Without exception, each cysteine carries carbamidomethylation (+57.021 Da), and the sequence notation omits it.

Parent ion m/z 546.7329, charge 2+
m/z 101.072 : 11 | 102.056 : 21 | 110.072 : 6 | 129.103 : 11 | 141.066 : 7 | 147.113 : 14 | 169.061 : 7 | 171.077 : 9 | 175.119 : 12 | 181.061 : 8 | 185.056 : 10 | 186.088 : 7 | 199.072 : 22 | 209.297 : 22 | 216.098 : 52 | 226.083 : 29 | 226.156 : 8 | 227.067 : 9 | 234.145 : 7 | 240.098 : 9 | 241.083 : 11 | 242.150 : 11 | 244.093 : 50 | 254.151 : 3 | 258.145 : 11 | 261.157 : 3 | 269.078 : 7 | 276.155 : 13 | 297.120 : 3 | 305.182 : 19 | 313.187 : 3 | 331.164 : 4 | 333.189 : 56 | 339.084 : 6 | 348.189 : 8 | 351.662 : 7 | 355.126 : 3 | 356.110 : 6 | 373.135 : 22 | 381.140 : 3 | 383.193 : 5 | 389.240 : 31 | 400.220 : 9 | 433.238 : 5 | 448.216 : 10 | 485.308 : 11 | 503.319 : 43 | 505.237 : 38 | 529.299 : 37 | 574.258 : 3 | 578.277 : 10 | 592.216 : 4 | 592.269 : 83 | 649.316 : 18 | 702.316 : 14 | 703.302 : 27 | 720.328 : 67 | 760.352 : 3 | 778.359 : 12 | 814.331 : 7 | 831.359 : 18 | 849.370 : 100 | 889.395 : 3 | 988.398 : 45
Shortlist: {"NEEQSGDGTR": 0.99}
Mods: none; Error: +3.0 ppm; Source protein: Filaggrin (FLG, P20930); Precursor neutral mass: 1091.451 Da
Peak labels:
m/z 101.072 : 11 <immonium Q> | 102.056 : 21 <immonium E> | 110.072 : 6 <?> | 129.103 : 11 <?> | 141.066 : 7 <?> | 147.113 : 14 <?> | 169.061 : 7 <?> | 171.077 : 9 <?> | 175.119 : 12 <y1> | 181.061 : 8 <?> | 185.056 : 10 <?> | 186.088 : 7 <?> | 199.072 : 22 <?> | 209.297 : 22 <?> | 216.098 : 52 <a2> | 226.083 : 29 <b2-18> | 226.156 : 8 <?> | 227.067 : 9 <b2-17> | 234.145 : 7 <?> | 240.098 : 9 <?> | 241.083 : 11 <?> | 242.150 : 11 <?> | 244.093 : 50 <b2> | 254.151 : 3 <?> | 258.145 : 11 <?> | 261.157 : 3 <?> | 269.078 : 7 <?> | 276.155 : 13 <?> | 297.120 : 3 <?> | 305.182 : 19 <?> | 313.187 : 3 <?> | 331.164 : 4 <?> | 333.189 : 56 <y3> | 339.084 : 6 <?> | 348.189 : 8 <?> | 351.662 : 7 <y7-18^2+> | 355.126 : 3 <b3-18> | 356.110 : 6 <b3-17> | 373.135 : 22 <b3> | 381.140 : 3 <?> | 383.193 : 5 <?> | 389.240 : 31 <?> | 400.220 : 9 <?> | 433.238 : 5 <?> | 448.216 : 10 <y4> | 485.308 : 11 <?> | 503.319 : 43 <?> | 505.237 : 38 <y5> | 529.299 : 37 <?> | 574.258 : 3 <y6-18> | 578.277 : 10 <?> | 592.216 : 4 <?> | 592.269 : 83 <y6> | 649.316 : 18 <?> | 702.316 : 14 <y7-18> | 703.302 : 27 <y7-17> | 720.328 : 67 <y7> | 760.352 : 3 <?> | 778.359 : 12 <?> | 814.331 : 7 <?> | 831.359 : 18 <y8-18> | 849.370 : 100 <y8> | 889.395 : 3 <?> | 988.398 : 45 <?>

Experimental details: Material from Homo sapiens was analysed. Sample conditions: material: stimulated saliva; extract: LysC and trypsin digest; method: nano-LC C18 reversed phase, Q Exactive HF, top12 DDA HCD. Protein digestion was performed with trypsin. The peptide ions were fragmented by HCD.